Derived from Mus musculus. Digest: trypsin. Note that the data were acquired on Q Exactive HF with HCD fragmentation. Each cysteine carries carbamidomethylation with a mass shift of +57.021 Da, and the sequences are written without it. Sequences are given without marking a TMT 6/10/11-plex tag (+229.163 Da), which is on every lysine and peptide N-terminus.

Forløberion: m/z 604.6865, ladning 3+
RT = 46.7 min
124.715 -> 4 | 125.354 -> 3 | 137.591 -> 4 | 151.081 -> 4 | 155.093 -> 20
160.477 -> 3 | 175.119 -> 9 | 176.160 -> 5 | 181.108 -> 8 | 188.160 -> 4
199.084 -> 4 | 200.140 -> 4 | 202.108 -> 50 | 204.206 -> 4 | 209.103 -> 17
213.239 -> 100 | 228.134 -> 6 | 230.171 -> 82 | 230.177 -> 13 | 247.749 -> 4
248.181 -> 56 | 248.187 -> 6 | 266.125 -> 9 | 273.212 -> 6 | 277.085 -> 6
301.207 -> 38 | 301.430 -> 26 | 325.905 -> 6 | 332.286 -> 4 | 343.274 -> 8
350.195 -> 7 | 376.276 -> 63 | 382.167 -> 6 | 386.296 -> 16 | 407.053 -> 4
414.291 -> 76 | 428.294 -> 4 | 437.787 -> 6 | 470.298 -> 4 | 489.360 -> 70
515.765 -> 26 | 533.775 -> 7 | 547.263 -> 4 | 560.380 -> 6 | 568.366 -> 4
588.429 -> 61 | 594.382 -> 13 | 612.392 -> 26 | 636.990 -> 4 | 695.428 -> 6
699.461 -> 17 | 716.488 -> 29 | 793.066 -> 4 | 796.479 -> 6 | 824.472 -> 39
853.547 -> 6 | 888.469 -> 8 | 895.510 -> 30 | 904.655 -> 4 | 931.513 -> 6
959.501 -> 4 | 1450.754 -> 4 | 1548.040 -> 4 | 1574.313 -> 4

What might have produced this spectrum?
ALPTM[+15.9949]EAHQVIK
Confidence: confident
Could also be: none

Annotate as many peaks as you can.
230.171 cleaved tag | 273.212 a1 | 301.207 b1 | 376.276 y1 | 386.296 a2 | 414.291 b2 | 489.360 y2 | 588.429 y3 | 594.382 b4-H2O | 612.392 b4 | 695.428 b5-CH4SO | 699.461 y4-NH3 | 716.488 y4 | 824.472 b6-CH4SO | 853.547 y5 | 888.469 b6 | 895.510 b7-CH4SO | 931.513 a7 | 959.501 b7

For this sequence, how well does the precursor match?
The calculated m/z is 604.6866, so the error is -0.2 ppm.